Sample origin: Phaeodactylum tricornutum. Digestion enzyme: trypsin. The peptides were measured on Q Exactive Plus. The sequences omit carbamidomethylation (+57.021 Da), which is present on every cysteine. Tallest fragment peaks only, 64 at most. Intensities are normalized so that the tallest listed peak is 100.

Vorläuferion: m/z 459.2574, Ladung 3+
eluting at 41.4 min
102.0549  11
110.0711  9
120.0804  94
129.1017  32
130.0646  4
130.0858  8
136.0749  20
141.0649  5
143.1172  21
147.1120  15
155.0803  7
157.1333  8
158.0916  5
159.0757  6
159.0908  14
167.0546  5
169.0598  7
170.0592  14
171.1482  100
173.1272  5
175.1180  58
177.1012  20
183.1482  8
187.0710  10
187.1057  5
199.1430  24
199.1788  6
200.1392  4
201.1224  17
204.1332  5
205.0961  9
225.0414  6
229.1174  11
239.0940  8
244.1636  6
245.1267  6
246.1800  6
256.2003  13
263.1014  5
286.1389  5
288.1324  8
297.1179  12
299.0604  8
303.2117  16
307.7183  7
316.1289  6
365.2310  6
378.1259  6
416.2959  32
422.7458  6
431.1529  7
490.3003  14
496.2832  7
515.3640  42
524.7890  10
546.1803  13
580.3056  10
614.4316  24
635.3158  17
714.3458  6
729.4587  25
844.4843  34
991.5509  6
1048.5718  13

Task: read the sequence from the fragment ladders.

With a charge of 3+, the precursor at m/z 459.2574 amounts to 1374.750 Da as a neutral molecule.

y series, reading in from the C-terminus, initial value water plus a proton (19.018):
y1 175.1180: +156.1002 = R
y2 303.2117: +128.0937 = K
y3 416.2959: +113.0842 = L/I
y4 515.3640: +99.0681 = V
y5 614.4316: +99.0676 = V
y6 729.4587: +115.0271 = D
y7 844.4843: +115.0256 = D
y8 991.5509: +147.0666 = F
y9 1048.5718: +57.0209 = G
Beyond the last y ion, up to the whole peptide (MH+): 327.19 = a gap, not read here

These steps get as far as [327.19 Da]GFDDVVLKR, leaving the gaps open. Each L may be isoleucine.

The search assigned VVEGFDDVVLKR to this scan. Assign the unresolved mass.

VVE weighs 327.179, for the gap of 327.19.
Whole peptide: calculated 1374.751 Da, measured 1374.750.

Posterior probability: 99%
Peak assignments:
102.0549,imm(E)
120.0804,imm(F)
158.0916,y1-NH3
159.0757,int. EG-CO
169.0598,int. EG-H2O
171.1482,a2
175.1180,y1
177.1012,int. GF-CO
187.0710,int. EG
199.1430,b2
200.1392,y3-NH3++
201.1224,int. VE-CO
205.0961,int. GF
229.1174,int. VE
263.1014,int. FD
286.1389,int. VEG
303.2117,y2
307.7183,y5++
365.2310,y6++
378.1259,int. FDD
416.2959,y3
422.7458,y7++
496.2832,y8++
515.3640,y4
524.7890,y9++
580.3056,y10-H2O++
614.4316,y5
729.4587,y6
844.4843,y7
991.5509,y8
1048.5718,y9